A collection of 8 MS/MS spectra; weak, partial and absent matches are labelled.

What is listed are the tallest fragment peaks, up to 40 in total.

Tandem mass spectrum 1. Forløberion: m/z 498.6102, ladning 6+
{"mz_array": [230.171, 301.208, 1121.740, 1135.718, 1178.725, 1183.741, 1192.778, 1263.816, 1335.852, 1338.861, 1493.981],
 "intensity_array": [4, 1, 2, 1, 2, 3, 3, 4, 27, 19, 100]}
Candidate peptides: {"[TMT6plex]-RGDASK[TMT6plex]PLSDAQGK[TMT6plex]EHSVSSSR": "60%"}
Peaks accounted for: {"tag ion": 230.171}

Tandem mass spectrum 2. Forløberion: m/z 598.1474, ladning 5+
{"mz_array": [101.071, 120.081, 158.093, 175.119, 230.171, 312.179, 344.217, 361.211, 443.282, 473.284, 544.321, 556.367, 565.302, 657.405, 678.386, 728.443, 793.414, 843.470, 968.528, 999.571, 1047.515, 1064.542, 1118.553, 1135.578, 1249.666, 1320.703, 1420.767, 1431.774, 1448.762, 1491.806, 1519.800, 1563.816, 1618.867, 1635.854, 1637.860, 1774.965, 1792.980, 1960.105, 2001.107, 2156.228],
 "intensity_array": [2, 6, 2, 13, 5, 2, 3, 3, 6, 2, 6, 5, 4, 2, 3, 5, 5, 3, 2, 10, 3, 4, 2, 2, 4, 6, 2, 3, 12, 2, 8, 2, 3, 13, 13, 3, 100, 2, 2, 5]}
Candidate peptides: {"[TMT6plex]-NVIFQPVAELK[TMT6plex]K[TMT6plex]QTDFEHR": "90%"}
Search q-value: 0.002
Peaks accounted for: {"y1": 175.119, "y2": 312.179, "y12": 1960.105, "y14": 2156.228, "b1": 344.217, "b2": 443.282, "b3": 556.367, "y1-NH3": 158.093, "immonium Q": 101.071, "immonium F": 120.081, "tag ion": 230.171}

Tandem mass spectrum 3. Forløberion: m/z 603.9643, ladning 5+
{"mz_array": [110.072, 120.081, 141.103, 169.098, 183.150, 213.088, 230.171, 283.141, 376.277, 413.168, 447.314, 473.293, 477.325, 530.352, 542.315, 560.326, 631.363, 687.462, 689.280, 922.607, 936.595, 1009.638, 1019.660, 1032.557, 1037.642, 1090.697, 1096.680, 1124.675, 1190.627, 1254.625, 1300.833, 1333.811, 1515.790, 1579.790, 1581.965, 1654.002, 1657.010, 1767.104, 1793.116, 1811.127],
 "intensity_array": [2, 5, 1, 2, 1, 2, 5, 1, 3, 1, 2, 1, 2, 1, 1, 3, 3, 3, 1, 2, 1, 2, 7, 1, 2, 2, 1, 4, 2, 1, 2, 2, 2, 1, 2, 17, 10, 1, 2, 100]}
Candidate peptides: {"[TMT6plex]-TAASAPANVSK[TMT6plex]GTTPLAPPPK[TMT6plex]PVR": "90%"}
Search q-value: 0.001
Peaks accounted for: {"y6": 922.607, "y7": 1019.660, "y8": 1090.697, "y10": 1300.833, "b3": 473.293, "b4": 560.326, "b5": 631.363, "b4-H2O": 542.315, "tag ion": 230.171}

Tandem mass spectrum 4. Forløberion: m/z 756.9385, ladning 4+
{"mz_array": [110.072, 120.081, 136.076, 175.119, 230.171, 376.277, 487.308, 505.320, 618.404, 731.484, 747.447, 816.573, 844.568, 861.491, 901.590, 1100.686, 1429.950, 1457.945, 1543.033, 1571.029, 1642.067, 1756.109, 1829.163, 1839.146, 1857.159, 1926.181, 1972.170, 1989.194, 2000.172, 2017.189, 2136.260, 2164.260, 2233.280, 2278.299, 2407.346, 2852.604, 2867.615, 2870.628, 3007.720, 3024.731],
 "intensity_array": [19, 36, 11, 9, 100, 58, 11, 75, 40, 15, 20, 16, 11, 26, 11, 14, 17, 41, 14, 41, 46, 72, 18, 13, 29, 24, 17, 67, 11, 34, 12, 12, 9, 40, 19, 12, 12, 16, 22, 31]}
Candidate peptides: {"[TMT6plex]-K[TMT6plex]GSLGAQK[TMT6plex]LANTC[Carbamidomethyl]FNEIEK[TMT6plex]": "99%"}
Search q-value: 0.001
Peaks accounted for: {"y1": 376.277, "y2": 505.320, "y3": 618.404, "y4": 747.447, "y5": 861.491, "b3": 731.484, "b4": 844.568, "b5": 901.590, "b7": 1100.686, "b8": 1457.945, "b9": 1571.029, "b10": 1642.067, "b11": 1756.109, "b12": 1857.159, "b13": 2017.189, "b14": 2164.260, "b15": 2278.299, "b16": 2407.346, "y2-H2O": 487.308, "b12-H2O": 1839.146, "b13-NH3": 2000.172, "a4": 816.573, "a8": 1429.950, "a9": 1543.033, "a12": 1829.163, "a13": 1989.194, "a14": 2136.260, "p": 3024.731, "immonium F": 120.081, "tag ion": 230.171}

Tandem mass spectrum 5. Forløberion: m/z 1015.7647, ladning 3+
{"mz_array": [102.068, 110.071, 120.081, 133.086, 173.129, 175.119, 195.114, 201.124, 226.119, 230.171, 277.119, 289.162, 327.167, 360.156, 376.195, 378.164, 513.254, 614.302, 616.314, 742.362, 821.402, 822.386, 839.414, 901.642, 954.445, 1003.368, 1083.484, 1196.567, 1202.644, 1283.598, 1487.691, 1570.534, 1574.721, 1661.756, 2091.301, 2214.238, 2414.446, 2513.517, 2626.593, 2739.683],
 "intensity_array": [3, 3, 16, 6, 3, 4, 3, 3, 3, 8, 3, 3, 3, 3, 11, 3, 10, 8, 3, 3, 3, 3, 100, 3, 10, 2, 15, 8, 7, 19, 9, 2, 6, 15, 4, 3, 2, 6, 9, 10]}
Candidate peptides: no peptide assigned

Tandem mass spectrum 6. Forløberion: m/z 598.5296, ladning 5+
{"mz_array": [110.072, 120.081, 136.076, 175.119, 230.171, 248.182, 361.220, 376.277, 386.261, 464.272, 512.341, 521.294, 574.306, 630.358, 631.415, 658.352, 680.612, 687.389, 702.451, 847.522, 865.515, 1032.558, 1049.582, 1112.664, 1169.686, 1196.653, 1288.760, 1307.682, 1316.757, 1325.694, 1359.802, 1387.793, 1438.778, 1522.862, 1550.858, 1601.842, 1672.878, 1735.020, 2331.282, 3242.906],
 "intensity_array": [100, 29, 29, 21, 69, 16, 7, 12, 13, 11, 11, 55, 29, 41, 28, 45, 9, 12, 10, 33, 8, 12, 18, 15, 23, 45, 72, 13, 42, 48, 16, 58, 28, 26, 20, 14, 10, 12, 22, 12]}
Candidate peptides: {"[TMT6plex]-FSGHPK[TMT6plex]GFAYIEFSDK[TMT6plex]ESVR": "99%"}
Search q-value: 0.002
Peaks accounted for: {"y1": 175.119, "y3": 361.220, "y5": 847.522, "y7": 1049.582, "y8": 1196.653, "y9": 1325.694, "y10": 1438.778, "y11": 1601.842, "y12": 1672.878, "y16": 2331.282, "b2": 464.272, "b3": 521.294, "b4": 658.352, "b6": 1112.664, "b7": 1169.686, "b8": 1316.757, "b9": 1387.793, "b10": 1550.858, "y7-NH3": 1032.558, "y9-H2O": 1307.682, "a4": 630.358, "a8": 1288.760, "a9": 1359.802, "a10": 1522.862, "int PK[TMT6plex]G": 512.341, "immonium H": 110.072, "immonium F": 120.081, "immonium Y": 136.076, "tag ion": 230.171}

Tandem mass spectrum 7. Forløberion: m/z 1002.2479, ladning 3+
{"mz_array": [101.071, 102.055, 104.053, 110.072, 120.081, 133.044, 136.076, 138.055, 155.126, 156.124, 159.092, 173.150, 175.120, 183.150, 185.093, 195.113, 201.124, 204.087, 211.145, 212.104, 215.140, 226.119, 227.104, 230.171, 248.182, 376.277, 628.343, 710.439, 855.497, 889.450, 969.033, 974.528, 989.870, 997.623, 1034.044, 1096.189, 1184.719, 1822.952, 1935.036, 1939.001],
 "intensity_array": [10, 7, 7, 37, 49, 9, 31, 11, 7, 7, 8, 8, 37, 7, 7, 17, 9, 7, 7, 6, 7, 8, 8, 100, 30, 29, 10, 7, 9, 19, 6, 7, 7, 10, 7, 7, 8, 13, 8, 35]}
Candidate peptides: no peptide assigned

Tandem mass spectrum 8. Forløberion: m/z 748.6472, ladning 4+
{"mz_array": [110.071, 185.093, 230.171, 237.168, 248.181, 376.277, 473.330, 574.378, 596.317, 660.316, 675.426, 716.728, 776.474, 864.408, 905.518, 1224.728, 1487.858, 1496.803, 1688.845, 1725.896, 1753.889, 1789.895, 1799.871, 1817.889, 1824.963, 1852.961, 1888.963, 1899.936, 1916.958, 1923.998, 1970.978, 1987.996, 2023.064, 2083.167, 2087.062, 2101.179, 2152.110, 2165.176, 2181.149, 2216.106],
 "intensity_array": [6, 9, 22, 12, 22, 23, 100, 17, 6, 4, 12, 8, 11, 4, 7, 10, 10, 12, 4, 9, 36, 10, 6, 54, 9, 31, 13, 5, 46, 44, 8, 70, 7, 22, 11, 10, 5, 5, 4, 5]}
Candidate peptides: no peptide assigned

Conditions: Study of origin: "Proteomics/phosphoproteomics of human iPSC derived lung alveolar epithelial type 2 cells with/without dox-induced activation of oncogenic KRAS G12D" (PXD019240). Derived from Homo sapiens. The proteins had been digested by trypsin. The mass spectrometer was Q Exactive HF-X. These are deconvoluted peaks, so an ion of higher charge, the precursor included, can appear at its 1+ m/z.